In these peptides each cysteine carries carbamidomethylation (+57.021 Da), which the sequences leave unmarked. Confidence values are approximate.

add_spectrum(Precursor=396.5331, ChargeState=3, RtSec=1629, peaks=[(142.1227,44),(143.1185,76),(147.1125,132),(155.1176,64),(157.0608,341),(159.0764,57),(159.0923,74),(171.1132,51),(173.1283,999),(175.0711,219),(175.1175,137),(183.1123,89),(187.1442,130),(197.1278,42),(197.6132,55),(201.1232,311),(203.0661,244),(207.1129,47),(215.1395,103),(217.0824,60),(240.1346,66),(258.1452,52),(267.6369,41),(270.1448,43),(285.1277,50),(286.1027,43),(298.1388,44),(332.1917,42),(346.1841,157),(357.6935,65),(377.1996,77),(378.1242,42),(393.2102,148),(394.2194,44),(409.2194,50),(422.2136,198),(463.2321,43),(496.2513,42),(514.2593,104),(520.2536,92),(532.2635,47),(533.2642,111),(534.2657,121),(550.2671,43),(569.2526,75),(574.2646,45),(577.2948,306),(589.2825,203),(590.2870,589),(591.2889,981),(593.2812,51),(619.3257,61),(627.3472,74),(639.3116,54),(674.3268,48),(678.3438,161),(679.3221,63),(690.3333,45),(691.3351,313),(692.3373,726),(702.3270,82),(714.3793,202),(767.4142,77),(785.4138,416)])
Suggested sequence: SDTVASLHTEK - very high, 99%
Elemental formula: C49H82N14O20 | Calculated mass: 1186.5830 Da | Error: -4.6 ppm | Cleavages seen: 7 of 10 | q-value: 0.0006 | Source protein: Apolipoprotein B-100 (Apob, E9Q414) | Organism: Mus musculus | Stretches of unproven order: S1-D2, T3-V4, T9-E10
Labelled peaks: 147.1125 y1; 175.0711 a2; 203.0661 b2; 258.1452 y2-18; 286.1027 b3-18; 357.6935 y6^2+; 377.1996 y3; 393.2102 y7^2+; 409.2194 internal ASLH; 496.2513 y4-18; 514.2593 y4; 627.3472 y5; 674.3268 b7; 714.3793 y6; 767.4142 y7-18; 785.4138 y7
Another precursor seems to contribute: VTGWGNR [z=2] - 175.1175 y1; 201.1232 b2; 346.1841 y3; 532.2635 y4; 589.2825 y5; 690.3333 y6

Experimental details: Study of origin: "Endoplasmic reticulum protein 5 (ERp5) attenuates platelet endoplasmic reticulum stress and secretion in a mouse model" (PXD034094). Taxonomy: Mus musculus. Sample conditions: genotype: wild type; material: platelet releasate; treatment: thrombin 0.5 U/ml; time: 5 min; sex: male. The protein sample was treated with trypsin for digestion. Precursors were fragmented using HCD; instrument: Q Exactive HF.